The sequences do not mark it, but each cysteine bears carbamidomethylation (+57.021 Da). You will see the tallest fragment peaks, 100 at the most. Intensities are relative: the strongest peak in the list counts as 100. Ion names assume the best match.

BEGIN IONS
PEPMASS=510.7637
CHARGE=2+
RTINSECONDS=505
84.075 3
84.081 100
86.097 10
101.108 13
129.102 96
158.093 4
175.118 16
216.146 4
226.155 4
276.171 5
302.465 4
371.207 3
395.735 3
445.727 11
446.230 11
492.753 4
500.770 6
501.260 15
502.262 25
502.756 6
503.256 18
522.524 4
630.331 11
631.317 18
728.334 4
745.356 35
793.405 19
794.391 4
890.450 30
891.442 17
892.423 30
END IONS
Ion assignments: 175.118 y1 +R, 446.230 y4 +AAE, 503.256 y5 +G, 631.317 y6 +Q, 745.356 y7 +N, 892.423 y8 +F, 276.171 b2 +KF, 158.093 y1-NH3, 728.334 y7-NH3, 101.108 a1, 84.081 K-NH3 immonium
Best match: KFNQGAAER
ID confidence: 99%
Could also be: nothing close
Mods: none | Calculated mass: 1019.5148 Da | Explained intensity: 48% | Bond coverage: 6 of 8 | Neutral mass: 1019.513 Da | Residues the ladder does not order: A6-E8

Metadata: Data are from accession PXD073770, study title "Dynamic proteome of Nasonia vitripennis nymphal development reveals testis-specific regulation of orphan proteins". The sample originates from Nasonia vitripennis. The digestion used trypsin. Run on Q Exactive HF.